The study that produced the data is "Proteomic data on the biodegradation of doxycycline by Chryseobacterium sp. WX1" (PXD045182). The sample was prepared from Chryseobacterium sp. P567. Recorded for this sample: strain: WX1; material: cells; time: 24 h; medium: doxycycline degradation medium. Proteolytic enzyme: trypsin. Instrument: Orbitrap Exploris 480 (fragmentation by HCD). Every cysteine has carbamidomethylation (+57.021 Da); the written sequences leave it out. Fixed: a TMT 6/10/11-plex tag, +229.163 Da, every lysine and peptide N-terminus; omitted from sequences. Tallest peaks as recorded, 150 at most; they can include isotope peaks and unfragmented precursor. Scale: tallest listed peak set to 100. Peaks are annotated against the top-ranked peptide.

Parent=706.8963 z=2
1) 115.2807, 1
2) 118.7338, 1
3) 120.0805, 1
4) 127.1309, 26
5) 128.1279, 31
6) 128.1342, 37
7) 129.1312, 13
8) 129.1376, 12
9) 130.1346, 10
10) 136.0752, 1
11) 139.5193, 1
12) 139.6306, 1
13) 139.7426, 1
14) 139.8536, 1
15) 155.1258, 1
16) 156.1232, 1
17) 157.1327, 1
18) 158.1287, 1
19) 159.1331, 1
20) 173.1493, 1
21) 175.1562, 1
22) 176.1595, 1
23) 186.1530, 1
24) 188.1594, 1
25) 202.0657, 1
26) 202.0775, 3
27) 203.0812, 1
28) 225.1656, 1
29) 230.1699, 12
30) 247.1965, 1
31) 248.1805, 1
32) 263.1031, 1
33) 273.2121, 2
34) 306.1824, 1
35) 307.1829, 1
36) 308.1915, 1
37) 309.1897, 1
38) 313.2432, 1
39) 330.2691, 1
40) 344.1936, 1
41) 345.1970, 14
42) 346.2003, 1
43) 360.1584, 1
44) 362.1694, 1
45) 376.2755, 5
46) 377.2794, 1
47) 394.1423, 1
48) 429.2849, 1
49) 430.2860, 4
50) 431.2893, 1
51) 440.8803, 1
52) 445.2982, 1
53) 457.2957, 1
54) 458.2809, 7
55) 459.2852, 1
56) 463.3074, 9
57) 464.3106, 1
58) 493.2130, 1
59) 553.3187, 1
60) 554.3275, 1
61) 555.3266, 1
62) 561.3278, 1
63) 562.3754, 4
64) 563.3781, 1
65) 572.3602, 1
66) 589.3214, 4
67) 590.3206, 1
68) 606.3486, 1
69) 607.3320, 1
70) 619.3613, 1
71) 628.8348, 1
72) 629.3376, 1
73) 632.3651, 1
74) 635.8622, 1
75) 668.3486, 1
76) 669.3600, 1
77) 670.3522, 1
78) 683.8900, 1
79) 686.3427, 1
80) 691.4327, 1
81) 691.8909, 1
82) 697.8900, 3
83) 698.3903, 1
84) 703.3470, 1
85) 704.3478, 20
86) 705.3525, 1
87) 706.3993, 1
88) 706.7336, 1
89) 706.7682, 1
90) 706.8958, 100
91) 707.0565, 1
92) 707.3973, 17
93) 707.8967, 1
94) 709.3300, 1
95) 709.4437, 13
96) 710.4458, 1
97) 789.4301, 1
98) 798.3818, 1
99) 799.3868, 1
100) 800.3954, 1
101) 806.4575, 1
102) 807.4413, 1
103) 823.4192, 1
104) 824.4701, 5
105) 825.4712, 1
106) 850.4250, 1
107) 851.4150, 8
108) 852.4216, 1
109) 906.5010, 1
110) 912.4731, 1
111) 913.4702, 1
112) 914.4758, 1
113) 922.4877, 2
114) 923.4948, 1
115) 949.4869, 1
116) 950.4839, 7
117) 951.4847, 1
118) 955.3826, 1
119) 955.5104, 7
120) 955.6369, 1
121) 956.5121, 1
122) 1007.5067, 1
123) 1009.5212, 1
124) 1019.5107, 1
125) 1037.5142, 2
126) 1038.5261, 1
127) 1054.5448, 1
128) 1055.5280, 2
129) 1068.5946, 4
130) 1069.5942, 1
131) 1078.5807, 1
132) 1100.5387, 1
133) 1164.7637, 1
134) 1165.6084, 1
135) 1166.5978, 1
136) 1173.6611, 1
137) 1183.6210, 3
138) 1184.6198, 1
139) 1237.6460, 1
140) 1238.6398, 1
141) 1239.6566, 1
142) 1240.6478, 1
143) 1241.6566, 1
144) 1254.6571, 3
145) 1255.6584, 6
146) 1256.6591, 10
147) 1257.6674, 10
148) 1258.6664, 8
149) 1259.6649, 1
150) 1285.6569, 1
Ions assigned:
m/z 376.2755: y1+ +K
m/z 463.3074: y2+ +S
m/z 562.3754: y3+ +V
m/z 709.4437: y4+ +F
m/z 824.4701: y5+ +D
m/z 955.5104: y6+ +M
m/z 1068.5946: y7+ +I
m/z 345.1970: b1+ +D
m/z 458.2809: b2+ +I
m/z 589.3214: b3+ +M
m/z 704.3478: b4+ +D
m/z 851.4150: b5+ +F
m/z 950.4839: b6+ +V
m/z 1037.5142: b7+ +S
m/z 445.2982: y2-H2O+
m/z 691.4327: y4-H2O+
m/z 806.4575: y5-H2O+
m/z 807.4413: y5-NH3+
m/z 686.3427: b4-H2O+
m/z 1019.5107: b7-H2O+
m/z 430.2860: a2+
m/z 561.3278: a3+
m/z 823.4192: a5+
m/z 922.4877: a6+
m/z 1009.5212: a7+
m/z 697.8900: precursor-H2O++
m/z 706.8958: precursor++
m/z 263.1031: int. DF
m/z 360.1584: int. IMD
m/z 362.1694: int. DFV
m/z 394.1423: int. MDF
m/z 493.2130: int. MDFV
m/z 120.0805: immonium F
m/z 230.1699: cleaved tag
m/z 127.1309: tag reporter
m/z 128.1279: tag reporter
m/z 128.1342: tag reporter
m/z 129.1312: tag reporter
m/z 129.1376: tag reporter
m/z 130.1346: tag reporter
m/z 346.2003: b1+ 13C
m/z 377.2794: y1+ 13C
m/z 431.2893: a2+ 13C
m/z 459.2852: b2+ 13C
m/z 464.3106: y2+ 13C
m/z 563.3781: y3+ 13C
m/z 590.3206: b3+ 13C
m/z 698.3903: precursor-H2O++ 13C
m/z 705.3525: b4+ 13C
m/z 707.3973: precursor++ 13C
m/z 707.8967: precursor++ 13C2
m/z 710.4458: y4+ 13C
m/z 825.4712: y5+ 13C
m/z 852.4216: b5+ 13C
m/z 923.4948: a6+ 13C
m/z 951.4847: b6+ 13C
m/z 956.5121: y6+ 13C
m/z 1038.5261: b7+ 13C
m/z 1069.5942: y7+ 13C
Shortlist:
  DIMDFVSK, very high, 99%
Mods: only the fixed ones
Chemical formula: C58[13C]8H107N11[15N]2O18S
Monoisotopic mass: 1411.7787 Da
Matched intensity: 84%
Bonds covered: 7 of 7
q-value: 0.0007
Neutral mass: 1411.778 Da
Order not fixed by the main ion series: none